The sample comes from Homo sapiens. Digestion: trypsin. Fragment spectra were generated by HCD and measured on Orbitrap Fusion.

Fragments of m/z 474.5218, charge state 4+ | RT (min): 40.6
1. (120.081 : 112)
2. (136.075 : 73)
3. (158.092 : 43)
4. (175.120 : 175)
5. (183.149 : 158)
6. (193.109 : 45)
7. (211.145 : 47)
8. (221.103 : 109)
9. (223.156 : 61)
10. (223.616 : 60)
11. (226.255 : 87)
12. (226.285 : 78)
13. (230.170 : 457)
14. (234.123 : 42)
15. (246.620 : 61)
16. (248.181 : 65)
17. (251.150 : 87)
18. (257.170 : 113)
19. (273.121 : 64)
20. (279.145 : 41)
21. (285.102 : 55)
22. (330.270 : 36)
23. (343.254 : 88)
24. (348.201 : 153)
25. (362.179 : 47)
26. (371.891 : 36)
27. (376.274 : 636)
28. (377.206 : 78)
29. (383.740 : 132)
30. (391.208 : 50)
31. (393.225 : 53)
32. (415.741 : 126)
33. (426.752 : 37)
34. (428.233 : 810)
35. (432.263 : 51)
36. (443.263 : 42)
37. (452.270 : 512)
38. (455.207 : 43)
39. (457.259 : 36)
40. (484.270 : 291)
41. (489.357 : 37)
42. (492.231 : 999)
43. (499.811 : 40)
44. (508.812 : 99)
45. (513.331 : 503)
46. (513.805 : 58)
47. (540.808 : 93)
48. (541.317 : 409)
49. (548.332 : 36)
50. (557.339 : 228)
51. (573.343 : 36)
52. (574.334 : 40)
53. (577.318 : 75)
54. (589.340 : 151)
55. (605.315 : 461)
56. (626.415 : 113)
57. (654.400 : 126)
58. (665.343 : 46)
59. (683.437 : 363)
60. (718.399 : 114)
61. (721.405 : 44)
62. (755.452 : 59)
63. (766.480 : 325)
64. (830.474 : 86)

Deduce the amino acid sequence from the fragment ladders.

With m/z 474.5218 and charge 4+, the precursor has a neutral mass of 1894.058 Da.

y series, read from the C-terminus, beginning at water plus a proton (19.018):
y1 376.274: +357.256 = K(+229.16)
y2 513.331: +137.057 = H
y3 626.415: +113.084 = L/I
y4 683.437: +57.022 = G
y5 830.474: +147.037 = M(+15.99)
From the last y ion up to MH+: 1064.59 = residues not identified by this step

The b series goes from the N-terminus, and its starting value is a proton (1.007):
b1 377.206: +376.199 = M(+15.99) with the terminal +229.16
b2 492.231: +115.025 = D
b3 605.315: +113.084 = L/I
b4 718.399: +113.084 = L/I

The complement of y 830.474 lies 347.20 from b 718.399: residues not identified by this step

Partial sequence: [TMT6plex]-M[Oxidation]DLL{347.20}M[Oxidation]GLHK[TMT6plex]. Leu and Ile weigh the same, so both are written L.

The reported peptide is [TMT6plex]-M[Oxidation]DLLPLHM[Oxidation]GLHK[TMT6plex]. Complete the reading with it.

- PLH: calculated 347.196, observed 347.20
Whole peptide: calculated 1894.057 Da, measured 1894.058.

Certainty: very strong, 99%
Marked peaks: 376.274: y1, 513.331: y2, 257.170: y2++, 626.415: y3, 683.437: y4, 830.474: y5, 415.741: y5++, 484.270: y6++, 540.808: y7++, 589.340: y8++, 393.225: y8+++, 377.206: b1, 492.231: b2, 605.315: b3, 718.399: b4, 766.480: y5-CH4SO, 383.740: y5-CH4SO++, 452.270: y6-CH4SO++, 508.812: y7-CH4SO++, 557.339: y8-CH4SO++, 428.233: b2-CH4SO, 541.317: b3-CH4SO, 654.400: b4-CH4SO, 577.318: a3, 183.149: internal LP-CO, 211.145: internal LP, 223.156: internal LH-CO, 251.150: internal LH, 285.102: internal HM[Oxidation], 348.201: internal PLH, 455.207: internal LHM[Oxidation]G, 665.343: internal PLHM[Oxidation]GL, 230.170: intact tag